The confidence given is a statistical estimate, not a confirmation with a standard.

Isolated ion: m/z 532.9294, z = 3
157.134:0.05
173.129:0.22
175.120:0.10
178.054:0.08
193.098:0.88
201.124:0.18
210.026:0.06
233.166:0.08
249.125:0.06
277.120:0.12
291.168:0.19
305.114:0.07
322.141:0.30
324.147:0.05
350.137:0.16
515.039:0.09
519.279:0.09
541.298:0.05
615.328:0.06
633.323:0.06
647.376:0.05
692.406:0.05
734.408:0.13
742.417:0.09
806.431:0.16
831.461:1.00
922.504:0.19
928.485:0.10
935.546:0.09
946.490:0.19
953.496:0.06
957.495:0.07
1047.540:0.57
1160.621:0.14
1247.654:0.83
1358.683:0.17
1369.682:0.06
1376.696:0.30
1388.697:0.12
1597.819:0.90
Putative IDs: {"[Carbamidomethyl]-YESLTDPSKLDSGK": 0.75, "YE[Carbamidomethyl]SLTDPSKLDSGK": 0.10}
The fragments leave the site open.
Peak assignments (best match): y8 (831.461); a1 (193.098); y12 (1247.654); y10 (1047.540); a2 (322.141); y13 (1376.696); internal-SL-CO (173.129); y3 (291.168); y9 (946.490); internal-SL (201.124); y13-H2O (1358.683); b2 (350.137); y11 (1160.621); y7 (734.408); y9-H2O (928.485); y5 (519.279); y12-H2O++ (615.328); internal-PSKLD (541.298); y6 (647.376)

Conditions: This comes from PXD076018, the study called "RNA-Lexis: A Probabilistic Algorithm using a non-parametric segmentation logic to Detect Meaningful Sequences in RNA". The specimen is from Homo sapiens. Protein digestion was performed with trypsin. The experiment used Orbitrap Exploris 480 as its mass spectrometer. The software merged each recognised isotope cluster into one peak at charge 1.